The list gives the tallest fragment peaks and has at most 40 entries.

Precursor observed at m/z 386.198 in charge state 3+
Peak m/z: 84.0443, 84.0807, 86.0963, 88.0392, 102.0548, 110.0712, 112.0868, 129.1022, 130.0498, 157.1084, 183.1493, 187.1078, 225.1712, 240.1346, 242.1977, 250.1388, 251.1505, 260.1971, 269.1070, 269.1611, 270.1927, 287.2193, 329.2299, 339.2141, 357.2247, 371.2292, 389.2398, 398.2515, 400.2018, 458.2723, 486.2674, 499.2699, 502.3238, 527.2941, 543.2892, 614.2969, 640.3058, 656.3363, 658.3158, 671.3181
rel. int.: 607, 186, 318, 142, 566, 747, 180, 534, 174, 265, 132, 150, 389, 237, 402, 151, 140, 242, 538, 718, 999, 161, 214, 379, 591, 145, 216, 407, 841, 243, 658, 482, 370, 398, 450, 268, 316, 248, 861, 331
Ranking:
- RLSEGDVMHL (almost certain, 99%)
Bond coverage: 7 of 9
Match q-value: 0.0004
Observed mass: 1155.572 Da
Ion assignments:
269.1611: y2
400.2018: y3
499.2699: y4
250.1388: y4²⁺
614.2969: y5
671.3181: y6
270.1927: b2
357.2247: b3
486.2674: b4
543.2892: b5
658.3158: b6
251.1505: y2-H2O
339.2141: b3-H2O
640.3058: b6-H2O
242.1977: a2
329.2299: a3
458.2723: a4
269.1070: int(MH)
84.0443: imm E-H2O
86.0963: imm L/I
88.0392: imm D
102.0548: imm E
110.0712: imm H
112.0868: imm R-NH3
Probably co-isolated: RLQEELEKL (3+, m/z 386.56): y2 260.1971, y3 389.2398, b3 398.2515, y4 502.3238, b4 527.2941, b5 656.3363

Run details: The sample was taken from Homo sapiens. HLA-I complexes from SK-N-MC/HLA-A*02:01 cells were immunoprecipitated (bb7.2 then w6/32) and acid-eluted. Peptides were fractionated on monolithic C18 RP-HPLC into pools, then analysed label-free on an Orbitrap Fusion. Sample details: run type: fraction series; strain: SK-N-MC expressing HLA-A*02:01; material: cells; health: Ewing sarcoma; treatment: interferon gamma; dose: 100 IU/mL; time: 24 h; extract: HLA class I peptides (bb7.2 immunoprecipitation); fraction: 10. The peptides under study were measured in the absence of a protease digestion step. Instrument: Orbitrap Fusion (fragmentation by HCD).